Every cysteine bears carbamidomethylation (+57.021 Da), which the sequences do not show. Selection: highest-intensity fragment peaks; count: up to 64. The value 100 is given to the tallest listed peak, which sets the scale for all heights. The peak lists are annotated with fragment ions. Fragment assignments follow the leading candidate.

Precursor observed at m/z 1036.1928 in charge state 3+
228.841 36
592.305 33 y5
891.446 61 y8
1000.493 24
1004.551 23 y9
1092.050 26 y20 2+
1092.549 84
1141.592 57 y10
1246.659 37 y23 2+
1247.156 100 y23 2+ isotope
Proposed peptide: AGLDGSNPLVIASNDLAELDHIAIDTTNTR (confidence 60%); another sequence or form (confidence 40%)
Neutral mass: 3105.557 Da

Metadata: The sample material stems from Caenorhabditis elegans. Experimental condition: material: whole animals, neuronal proteins labelled by TurboID; genotype: pkc-1(nj3) loss of function; pan-neuronal TurboID; time: young adult; extract: streptavidin-enriched proteins, total peptides. Digestion of the proteins employed trypsin. Data were collected with HCD fragmentation on Q Exactive HF.